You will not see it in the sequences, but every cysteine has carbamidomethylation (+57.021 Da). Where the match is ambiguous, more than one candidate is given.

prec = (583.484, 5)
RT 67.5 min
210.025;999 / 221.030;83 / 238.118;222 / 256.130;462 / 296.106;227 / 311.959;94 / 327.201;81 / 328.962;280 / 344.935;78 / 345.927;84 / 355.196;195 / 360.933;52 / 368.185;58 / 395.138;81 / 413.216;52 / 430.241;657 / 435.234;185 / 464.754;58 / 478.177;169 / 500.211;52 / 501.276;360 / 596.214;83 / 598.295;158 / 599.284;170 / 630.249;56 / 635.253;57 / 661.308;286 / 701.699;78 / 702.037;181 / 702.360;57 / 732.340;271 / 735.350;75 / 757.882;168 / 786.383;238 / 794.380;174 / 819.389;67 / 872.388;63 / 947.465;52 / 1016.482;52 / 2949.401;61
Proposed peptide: CYASGGSQPLSYKWAKISGHHYPYR, probability 0.90
Explained intensity: 20%
Cleavages seen: 8 of 24
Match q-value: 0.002
Precursor neutral mass: 2912.384 Da
Peak labels:
296.106 a2+
368.185 y5++
395.138 b3+
435.234 y3+
596.214 b6+
598.295 y4+
701.699 y17+++
702.037 y17+++ isotope
735.350 y5+
757.882 y12++
1016.482 y8+

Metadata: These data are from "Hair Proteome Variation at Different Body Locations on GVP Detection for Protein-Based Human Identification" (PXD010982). The origin of the sample is Homo sapiens. Sample details: material: hair. The digesting enzyme was trypsin. Fragmentation was carried out by HCD, with Q Exactive as the instrument.